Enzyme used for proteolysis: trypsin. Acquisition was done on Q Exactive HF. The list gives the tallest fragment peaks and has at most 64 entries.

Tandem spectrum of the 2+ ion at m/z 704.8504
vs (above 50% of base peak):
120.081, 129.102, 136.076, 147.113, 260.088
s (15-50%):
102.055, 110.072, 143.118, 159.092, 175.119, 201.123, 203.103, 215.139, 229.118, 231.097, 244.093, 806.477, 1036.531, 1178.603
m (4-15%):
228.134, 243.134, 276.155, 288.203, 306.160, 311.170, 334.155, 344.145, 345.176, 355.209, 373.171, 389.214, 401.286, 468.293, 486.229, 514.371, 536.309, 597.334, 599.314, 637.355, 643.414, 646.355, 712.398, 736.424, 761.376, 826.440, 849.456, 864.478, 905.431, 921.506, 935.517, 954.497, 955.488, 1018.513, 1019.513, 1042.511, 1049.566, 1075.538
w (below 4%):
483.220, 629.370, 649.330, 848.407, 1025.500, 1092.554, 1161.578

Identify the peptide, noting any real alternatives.
SGDIDGGAVTFLEK
Match probability: 0.99

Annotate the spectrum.
immonium F 120.08
y1-H2O+ 129.10
b3+ 260.09
y1+ 147.11
immonium E 102.06
y10+ 1036.53
y9+ 921.51
int(GAV) 228.13
a4+ 345.18
y5+ 637.36
y6+ 736.42
y2+ 276.16
y8+ 864.48
y4+ 536.31
b4+ 373.17
y10-NH3+ 1019.51
int(DID) 344.15
y10-H2O+ 1018.51

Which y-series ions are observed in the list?
y1, y2, y4, y5, y6, y8, y9 and y10.

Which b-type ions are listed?
b3 and b4.

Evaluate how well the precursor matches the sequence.
m/z (calc) = 704.8514; error = -1.4 ppm.

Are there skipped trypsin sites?
Missed sites: 0.